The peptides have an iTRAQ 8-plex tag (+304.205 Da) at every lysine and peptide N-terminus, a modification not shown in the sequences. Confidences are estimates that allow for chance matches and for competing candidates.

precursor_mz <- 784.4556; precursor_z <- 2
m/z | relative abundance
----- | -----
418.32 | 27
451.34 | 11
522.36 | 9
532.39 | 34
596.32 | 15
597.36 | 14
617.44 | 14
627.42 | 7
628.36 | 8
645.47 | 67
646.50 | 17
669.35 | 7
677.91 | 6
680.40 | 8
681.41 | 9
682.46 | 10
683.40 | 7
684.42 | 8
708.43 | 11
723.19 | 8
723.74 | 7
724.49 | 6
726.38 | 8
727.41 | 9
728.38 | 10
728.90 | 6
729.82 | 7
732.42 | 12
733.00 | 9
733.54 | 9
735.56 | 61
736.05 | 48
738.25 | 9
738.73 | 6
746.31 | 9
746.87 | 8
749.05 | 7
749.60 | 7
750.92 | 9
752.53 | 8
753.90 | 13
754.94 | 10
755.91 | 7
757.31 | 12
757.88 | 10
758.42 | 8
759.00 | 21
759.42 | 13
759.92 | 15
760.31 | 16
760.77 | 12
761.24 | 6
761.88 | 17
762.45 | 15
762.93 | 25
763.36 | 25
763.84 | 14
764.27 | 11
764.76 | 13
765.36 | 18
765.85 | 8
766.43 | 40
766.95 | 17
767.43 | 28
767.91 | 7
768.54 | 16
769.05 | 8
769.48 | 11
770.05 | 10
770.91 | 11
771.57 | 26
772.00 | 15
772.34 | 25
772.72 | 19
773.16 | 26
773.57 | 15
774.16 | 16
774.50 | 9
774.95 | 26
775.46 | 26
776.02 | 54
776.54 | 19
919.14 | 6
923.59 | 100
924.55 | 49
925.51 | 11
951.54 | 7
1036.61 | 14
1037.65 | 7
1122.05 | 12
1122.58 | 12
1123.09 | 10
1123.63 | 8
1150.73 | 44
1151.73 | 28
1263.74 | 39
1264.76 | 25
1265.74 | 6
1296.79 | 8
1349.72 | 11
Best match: LNIPVNQVNPR (confidence 95%)
Chemical formula: C62[13C]7H118N21[15N]O19
Calculated monoisotopic mass: 1566.9149 Da
Explained intensity: 29%
Backbone bonds with an ion: 5 of 10
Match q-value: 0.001
Source protein: Sodium/potassium-transporting ATPase subunit alpha-1 (Atp1a1, Q8VDN2)
Residues: 648-658
Taxon: Mus musculus
Neutral mass: 1566.897 Da
Order not fixed by the main ion series: P4-V5, N6-N9, P10-R11
Fragment ions:
923.59 → y8
645.47 → b3
924.55 → y8+i
1150.73 → y10
532.39 → b2
1151.73 → y10+i
418.32 → b1
775.46 → prec-18^2
646.50 → b3+i
596.32 → y5-17
617.44 → a3
1036.61 → y9
727.41 → y6
628.36 → b3-17
1296.79 → b9
1037.65 → y9+i
627.42 → b3-18
724.49 → b4-18

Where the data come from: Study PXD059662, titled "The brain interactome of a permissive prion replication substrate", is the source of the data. The biological source of the sample is Mus musculus. Transcardiac 2% formaldehyde perfusion crosslinking; brain lysate immunoprecipitation with anti-PrP Fab (HuM-D18) beads; acid elution, TCEP reduction, 4-vinylpyridine alkylation, trypsin digestion, iTRAQ 8-plex labelling, C18 cleanup; LC-MS/MS on Orbitrap Fusion. Recorded for this sample: material: brain; treatment: in vivo formaldehyde crosslinking (transcardiac perfusion); extract: anti-PrP immunoprecipitation eluate (HuM-D18 Fab), tryptic peptides. Protease for the digest: trypsin. MS2 spectra: CID, acquired on Orbitrap Fusion. Low-resolution MS/MS; allow 0.5 m/z on fragment masses.